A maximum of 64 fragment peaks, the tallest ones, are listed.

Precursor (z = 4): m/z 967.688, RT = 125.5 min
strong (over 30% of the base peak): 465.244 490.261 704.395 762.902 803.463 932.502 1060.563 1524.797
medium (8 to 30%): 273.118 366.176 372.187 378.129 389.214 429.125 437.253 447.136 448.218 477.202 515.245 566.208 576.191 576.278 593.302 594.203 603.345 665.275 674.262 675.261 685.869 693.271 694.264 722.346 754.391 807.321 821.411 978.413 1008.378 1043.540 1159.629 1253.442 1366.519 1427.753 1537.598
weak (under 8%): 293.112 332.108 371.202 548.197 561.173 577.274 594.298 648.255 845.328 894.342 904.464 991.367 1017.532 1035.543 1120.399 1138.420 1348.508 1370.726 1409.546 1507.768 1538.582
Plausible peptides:
- SEDDFVGGSDEDIGNYESQGLEPGPNVQEVTITQNK: 99%
Formula: C162H247N43O67; Calculated monoisotopic mass: 3866.7242 Da; Protein match: Protein LDB19 (LDB19, Q12502); Species: Saccharomyces cerevisiae; Order taken from the database: S1-D3, D10-E11, G14-N15, Y16-E22, P25-N26, Q34-K36
Identified fragments:
273.118 → internal SQG
293.112 → internal YE
332.108 → b3
366.176 → internal PGPN
371.202 → y3-H2O
372.187 → y3-NH3
378.129 → internal DDF
389.214 → y3
429.125 → b4-H2O
447.136 → b4
448.218 → internal IGNY
465.244 → internal PGPNV
490.261 → y4
566.208 → a5
576.191 → b5-H2O
593.302 → internal PGPNVQ
594.203 → b5
603.345 → y5
665.275 → a6
675.261 → b6-H2O
685.869 → y12^2
693.271 → b6
704.395 → y6
754.391 → y14-NH3^2
762.902 → y14^2
803.463 → y7
807.321 → b8
894.342 → b9
932.502 → y8
991.367 → b10-H2O
1043.540 → y9-NH3
1060.563 → y9
1120.399 → b11-H2O
1138.420 → b11
1159.629 → y10
1253.442 → b12
1348.508 → b13-H2O
1366.519 → b13
1370.726 → y12
1427.753 → y13
1507.768 → y14-NH3
1524.797 → y14
1537.598 → b15

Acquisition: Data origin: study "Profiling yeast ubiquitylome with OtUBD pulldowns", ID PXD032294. Species: Saccharomyces cerevisiae. Recorded for this sample: material: whole cell lysate, affinity pulldown eluate; medium: YPD; time: mid-exponential phase. Cleavage enzyme: trypsin. Source instrument: Q Exactive.